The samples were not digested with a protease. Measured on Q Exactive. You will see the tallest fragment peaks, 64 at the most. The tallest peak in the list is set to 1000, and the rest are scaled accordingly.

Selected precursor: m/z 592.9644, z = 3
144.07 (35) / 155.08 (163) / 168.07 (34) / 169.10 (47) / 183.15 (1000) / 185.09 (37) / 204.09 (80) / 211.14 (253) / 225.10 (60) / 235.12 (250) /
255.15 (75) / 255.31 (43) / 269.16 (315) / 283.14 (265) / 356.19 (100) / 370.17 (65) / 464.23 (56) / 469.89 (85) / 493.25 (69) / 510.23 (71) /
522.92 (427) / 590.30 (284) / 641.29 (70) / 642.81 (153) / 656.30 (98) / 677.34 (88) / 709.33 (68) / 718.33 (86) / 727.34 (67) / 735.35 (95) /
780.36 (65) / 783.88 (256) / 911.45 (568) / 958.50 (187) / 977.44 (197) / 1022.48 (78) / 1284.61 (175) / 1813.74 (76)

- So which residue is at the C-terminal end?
  It is leucine or isoleucine (L/I).

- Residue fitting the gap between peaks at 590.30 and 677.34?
  The residue matching the gap of 87.04 is serine (S), residue mass 87.03.

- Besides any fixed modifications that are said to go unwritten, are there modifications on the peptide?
  None.

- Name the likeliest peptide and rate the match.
    PLPGQSSAQPHSPHSHL (confidence 99%)

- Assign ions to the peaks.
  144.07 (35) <?> / 155.08 (163) <internal PG> / 168.07 (34) <?> / 169.10 (47) <?> / 183.15 (1000) <a2> / 185.09 (37) <internal SP> / 204.09 (80) <?> / 211.14 (253) <b2> / 225.10 (60) <internal HS> / 235.12 (250) <internal PH> /
255.15 (75) <?> / 255.31 (43) <?> / 269.16 (315) <y2> / 283.14 (265) <internal PGQ> / 356.19 (100) <y3> / 370.17 (65) <internal PGQS> / 464.23 (56) <?> / 469.89 (85) <?> / 493.25 (69) <y4> / 510.23 (71) <?> /
522.92 (427) <y15(3+)> / 590.30 (284) <y5> / 641.29 (70) <?> / 642.81 (153) <y12(2+)> / 656.30 (98) <?> / 677.34 (88) <y6> / 709.33 (68) <?> / 718.33 (86) <?> / 727.34 (67) <?> / 735.35 (95) <y14(2+)> /
780.36 (65) <?> / 783.88 (256) <y15(2+)> / 911.45 (568) <y8> / 958.50 (187) <?> / 977.44 (197) <?> / 1022.48 (78) <y9-NH3> / 1284.61 (175) <?> / 1813.74 (76) <?>